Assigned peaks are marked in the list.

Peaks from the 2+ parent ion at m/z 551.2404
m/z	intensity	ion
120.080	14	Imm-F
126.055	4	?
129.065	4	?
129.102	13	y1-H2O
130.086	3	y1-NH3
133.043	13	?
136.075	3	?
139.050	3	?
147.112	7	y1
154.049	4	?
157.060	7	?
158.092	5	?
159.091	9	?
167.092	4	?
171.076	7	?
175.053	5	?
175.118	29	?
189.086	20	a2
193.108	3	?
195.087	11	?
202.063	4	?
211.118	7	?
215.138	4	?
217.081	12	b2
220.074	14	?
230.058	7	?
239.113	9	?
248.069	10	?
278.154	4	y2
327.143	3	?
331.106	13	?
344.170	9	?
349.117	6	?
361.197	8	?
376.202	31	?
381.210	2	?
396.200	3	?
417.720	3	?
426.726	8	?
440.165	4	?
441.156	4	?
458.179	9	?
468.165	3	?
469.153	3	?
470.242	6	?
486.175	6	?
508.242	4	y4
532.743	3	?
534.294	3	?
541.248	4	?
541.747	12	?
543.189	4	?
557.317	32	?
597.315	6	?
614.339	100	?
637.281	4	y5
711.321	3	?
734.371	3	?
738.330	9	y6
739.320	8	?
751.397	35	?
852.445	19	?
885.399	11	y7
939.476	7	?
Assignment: SEFTETEMK
Match probability: 0.90
PTMs: none
Calculated monoisotopic mass: 1100.4696 Da
Error: -3.0 ppm
Explained intensity: 16%
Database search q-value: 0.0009
Protein match: Cysteine synthase (Ferpe_1992, H9UEU7)
Residues: 441-449

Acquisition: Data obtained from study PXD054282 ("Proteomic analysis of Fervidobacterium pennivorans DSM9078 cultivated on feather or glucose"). Material from Fervidobacterium pennivorans DSM 9078 was analysed. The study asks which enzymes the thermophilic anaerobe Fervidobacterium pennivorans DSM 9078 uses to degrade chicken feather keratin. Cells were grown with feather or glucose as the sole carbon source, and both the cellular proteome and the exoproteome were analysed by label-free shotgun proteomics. Sample details: strain: DSM 9078; genome: CP003260. Cleaved with trypsin. The mass spectrometer used for acquisition was Orbitrap Exploris 480.